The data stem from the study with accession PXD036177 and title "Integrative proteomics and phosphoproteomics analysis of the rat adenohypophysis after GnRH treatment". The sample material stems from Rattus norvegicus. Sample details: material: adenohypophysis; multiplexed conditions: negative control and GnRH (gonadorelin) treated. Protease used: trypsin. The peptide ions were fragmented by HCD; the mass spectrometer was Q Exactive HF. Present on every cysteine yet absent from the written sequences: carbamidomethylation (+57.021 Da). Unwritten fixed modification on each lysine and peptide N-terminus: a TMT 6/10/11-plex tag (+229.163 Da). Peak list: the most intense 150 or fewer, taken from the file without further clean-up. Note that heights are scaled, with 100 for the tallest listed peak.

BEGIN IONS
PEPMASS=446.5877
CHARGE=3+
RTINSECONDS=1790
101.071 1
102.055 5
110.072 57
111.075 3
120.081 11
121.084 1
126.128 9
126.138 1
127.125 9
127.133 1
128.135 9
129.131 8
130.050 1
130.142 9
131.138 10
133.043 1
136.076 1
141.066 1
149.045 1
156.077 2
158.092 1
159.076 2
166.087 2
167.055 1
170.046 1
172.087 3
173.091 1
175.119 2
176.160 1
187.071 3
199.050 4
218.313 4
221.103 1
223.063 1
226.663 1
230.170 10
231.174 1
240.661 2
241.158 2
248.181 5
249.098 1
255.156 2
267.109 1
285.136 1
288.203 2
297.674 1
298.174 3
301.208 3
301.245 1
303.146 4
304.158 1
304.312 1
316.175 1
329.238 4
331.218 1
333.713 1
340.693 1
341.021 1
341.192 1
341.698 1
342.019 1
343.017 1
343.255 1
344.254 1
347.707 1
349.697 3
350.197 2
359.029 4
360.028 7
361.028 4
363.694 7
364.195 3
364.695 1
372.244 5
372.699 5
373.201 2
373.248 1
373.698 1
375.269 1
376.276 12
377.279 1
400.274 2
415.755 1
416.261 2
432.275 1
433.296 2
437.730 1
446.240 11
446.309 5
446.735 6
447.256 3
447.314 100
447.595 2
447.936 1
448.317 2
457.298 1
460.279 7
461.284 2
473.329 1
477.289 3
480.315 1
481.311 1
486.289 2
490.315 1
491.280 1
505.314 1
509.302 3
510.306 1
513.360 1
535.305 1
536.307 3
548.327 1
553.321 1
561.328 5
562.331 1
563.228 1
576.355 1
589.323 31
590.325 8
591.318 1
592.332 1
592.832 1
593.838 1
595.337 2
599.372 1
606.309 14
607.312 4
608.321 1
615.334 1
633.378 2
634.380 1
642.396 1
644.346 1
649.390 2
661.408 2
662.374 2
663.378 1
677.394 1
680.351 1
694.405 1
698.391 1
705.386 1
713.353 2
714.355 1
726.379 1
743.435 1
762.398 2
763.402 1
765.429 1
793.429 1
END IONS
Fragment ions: 376.276 -> y1 | 576.355 -> y3 | 633.378 -> y4 | 491.280 -> b3 | 606.309 -> b4 | 762.398 -> b6 | 102.055 -> immonium E | 120.081 -> immonium F | 230.170 -> tag ion | 126.128 -> tag reporter | 127.125 -> tag reporter | 127.133 -> tag reporter | 128.135 -> tag reporter | 129.131 -> tag reporter | 130.142 -> tag reporter | 131.138 -> tag reporter | 121.084 -> immonium F isotope | 231.174 -> tag ion isotope | 377.279 -> y1 isotope | 607.312 -> b4 isotope | 608.321 -> b4 2nd isotope | 634.380 -> y4 isotope | 763.402 -> b6 isotope
Proposed peptides:
- GFGDVGEAK (very likely)
Mass error: +1.5 ppm | Intensity explained: 22% | Bonds covered: 5 of 8 | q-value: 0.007 | Precursor neutral mass: 1336.741 Da | Order taken from the database: G1-G3, E7-A8